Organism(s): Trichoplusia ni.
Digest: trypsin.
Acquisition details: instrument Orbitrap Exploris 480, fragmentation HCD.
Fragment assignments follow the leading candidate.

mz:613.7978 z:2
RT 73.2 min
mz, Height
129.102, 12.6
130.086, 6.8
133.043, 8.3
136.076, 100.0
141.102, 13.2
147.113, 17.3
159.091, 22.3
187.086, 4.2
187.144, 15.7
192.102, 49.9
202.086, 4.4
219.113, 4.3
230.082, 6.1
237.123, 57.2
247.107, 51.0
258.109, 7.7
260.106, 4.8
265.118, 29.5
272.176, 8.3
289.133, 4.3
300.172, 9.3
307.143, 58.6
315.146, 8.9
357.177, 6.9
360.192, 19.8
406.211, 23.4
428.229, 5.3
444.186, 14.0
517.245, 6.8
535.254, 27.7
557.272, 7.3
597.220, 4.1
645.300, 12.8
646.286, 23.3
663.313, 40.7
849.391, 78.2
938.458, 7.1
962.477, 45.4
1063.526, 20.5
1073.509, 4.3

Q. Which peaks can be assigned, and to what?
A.
- 147.113: y(1) +K
- 307.143: y(2) +C[+57.0215]
- 406.211: y(3) +V
- 535.254: y(4) +E
- 663.313: y(5) +Q
- 849.391: y(6) +W
- 962.477: y(7) +L
- 1063.526: y(8) +T
- 265.118: b(2) +YT
- 129.102: y(1)-18
- 130.086: y(1)-17
- 289.133: y(2)-18
- 517.245: y(4)-18
- 645.300: y(5)-18
- 646.286: y(5)-17
- 247.107: b(2)-18
- 360.192: b(3)-18
- 237.123: a(2)
- 258.109: internal-QE
- 260.106: internal-VC[+57.0215]
- 272.176: internal-LW-28
- 300.172: internal-LW
- 315.146: internal-WQ
- 357.177: internal-QEV
- 428.229: internal-LWQ
- 444.186: internal-WQE
- 557.272: internal-LWQE
- 133.043: imm. C(cam)
- 136.076: imm. Y
- 159.091: imm. W

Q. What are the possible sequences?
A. YTLWQEVC[+57.0215]K, probability 99%

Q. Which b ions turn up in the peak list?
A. b2.

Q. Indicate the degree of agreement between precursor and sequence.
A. Error in ppm: +0.7 (calculated m/z 613.7973).

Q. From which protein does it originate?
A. Rho guanine nucleotide exchange factor 28 (LOC113495890, A0A7E5VQY6), residues 936 to 944.

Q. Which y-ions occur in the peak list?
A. y1, y2, y3, y4, y5, y6, y7 and y8.